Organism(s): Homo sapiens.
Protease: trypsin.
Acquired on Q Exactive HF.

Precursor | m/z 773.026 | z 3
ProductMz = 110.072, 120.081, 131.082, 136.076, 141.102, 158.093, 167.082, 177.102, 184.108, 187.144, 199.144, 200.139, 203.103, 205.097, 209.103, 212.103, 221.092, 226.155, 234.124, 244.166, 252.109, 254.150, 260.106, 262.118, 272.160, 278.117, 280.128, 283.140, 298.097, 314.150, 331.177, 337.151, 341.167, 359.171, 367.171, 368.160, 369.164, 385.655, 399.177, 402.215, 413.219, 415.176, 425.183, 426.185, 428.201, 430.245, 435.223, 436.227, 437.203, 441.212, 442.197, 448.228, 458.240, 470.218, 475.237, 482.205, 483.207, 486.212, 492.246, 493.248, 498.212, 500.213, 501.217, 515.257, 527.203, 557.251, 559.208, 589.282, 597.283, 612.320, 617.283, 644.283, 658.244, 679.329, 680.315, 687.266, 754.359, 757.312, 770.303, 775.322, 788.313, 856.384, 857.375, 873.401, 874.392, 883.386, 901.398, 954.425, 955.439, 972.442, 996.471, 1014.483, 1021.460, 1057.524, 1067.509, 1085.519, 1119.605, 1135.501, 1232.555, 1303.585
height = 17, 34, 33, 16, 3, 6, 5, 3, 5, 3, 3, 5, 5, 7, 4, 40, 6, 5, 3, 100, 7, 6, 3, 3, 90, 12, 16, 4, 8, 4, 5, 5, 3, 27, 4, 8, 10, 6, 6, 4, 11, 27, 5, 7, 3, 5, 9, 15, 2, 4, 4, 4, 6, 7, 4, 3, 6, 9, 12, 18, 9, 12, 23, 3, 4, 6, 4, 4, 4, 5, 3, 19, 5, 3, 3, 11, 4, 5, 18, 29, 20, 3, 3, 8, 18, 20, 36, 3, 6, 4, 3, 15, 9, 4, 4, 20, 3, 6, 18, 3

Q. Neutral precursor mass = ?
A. Taking the proton mass 1.00728 off the m/z and then multiplying by 3 gives 2316.056 Da.

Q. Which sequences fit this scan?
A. GGHFC(cam)GATLIAPNFVMSAAHC(cam)V
How sure: 99%
Lower-ranked matches: n/a

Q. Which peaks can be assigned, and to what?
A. 110.07: imm H; 120.08: imm F; 252.11: b3; 260.11: y2-H2O; 278.12: y2; 283.14: internal-APN; 359.17: internal-PNF; 367.17: internal-SAAH; 385.66: b8-H2O++; 399.18: b4; 415.18: y3; 442.20: b9-H2O++; 458.24: internal-PNFV; 486.21: y4; 557.25: y5; 559.21: b5; 589.28: internal-PNFVM; 644.28: y6; 687.27: b7; 757.31: y7-H2O; 770.30: b8-H2O; 775.32: y7; 788.31: b8; 856.38: y8-H2O; 873.40: a9; 874.39: y8; 883.39: b9-H2O; 901.40: b9; 996.47: b10-H2O; 1014.48: b10; 1021.46: y9; 1057.52: a11; 1067.51: b11-H2O; 1085.52: b11; 1135.50: y10; 1232.56: y11; 1303.59: y12

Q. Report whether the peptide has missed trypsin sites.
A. Zero missed sites.

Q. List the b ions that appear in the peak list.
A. b3, b4, b5, b7, b8, b9, b10 and b11.

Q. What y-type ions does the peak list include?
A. y2, y3, y4, y5, y6, y7, y8, y9, y10, y11 and y12.